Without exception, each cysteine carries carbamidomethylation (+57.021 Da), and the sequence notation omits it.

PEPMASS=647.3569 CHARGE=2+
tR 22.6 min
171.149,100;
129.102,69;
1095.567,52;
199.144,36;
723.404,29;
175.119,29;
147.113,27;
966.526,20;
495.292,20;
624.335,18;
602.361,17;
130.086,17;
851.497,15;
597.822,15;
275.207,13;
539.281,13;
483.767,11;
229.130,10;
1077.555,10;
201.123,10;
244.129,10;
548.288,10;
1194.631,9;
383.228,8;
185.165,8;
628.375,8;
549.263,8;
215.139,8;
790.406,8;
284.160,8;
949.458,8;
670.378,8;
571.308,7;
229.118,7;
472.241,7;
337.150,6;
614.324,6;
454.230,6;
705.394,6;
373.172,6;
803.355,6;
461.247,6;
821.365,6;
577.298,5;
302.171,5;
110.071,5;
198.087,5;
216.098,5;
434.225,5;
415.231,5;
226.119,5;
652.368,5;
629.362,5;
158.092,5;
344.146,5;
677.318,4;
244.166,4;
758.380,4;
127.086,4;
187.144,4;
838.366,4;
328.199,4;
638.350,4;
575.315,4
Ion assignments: 147.11 y1 +K; 275.21 y2 +K; 495.29 y4 +GY; 624.34 y5 +E; 723.40 y6 +V; 851.50 y7 +K; 966.53 y8 +D; 483.77 y8 2+; 1095.57 y9 +E; 548.29 y9 2+; 1194.63 y10 +V; 597.82 y10 2+; 199.14 b2 +VV; 571.31 b5 +EDK; 670.38 b6 +V; 129.10 y1-H2O; 130.09 y1-NH3; 705.39 y6-H2O; 1077.56 y9-H2O; 539.28 y9-H2O 2+; 652.37 b6-H2O; 171.15 a2; 638.35 precursor-H2O 2+; 201.12 internal-VE-CO; 229.12 internal-VE; 244.13 internal-DK; 344.15 internal-VED; 373.17 internal-EDK; 472.24 internal-VEDK
Possible sequences:
* VVEDKVEGYKK, probability 99%
Calculated mass: 1292.6976 Da
Precursor error: +1.3 ppm
Share of listed intensity explained: 70%
Bond coverage: 9 of 10
Neutral mass: 1292.699 Da

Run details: The biological source of the sample is Homo sapiens. Fragmentation used: HCD.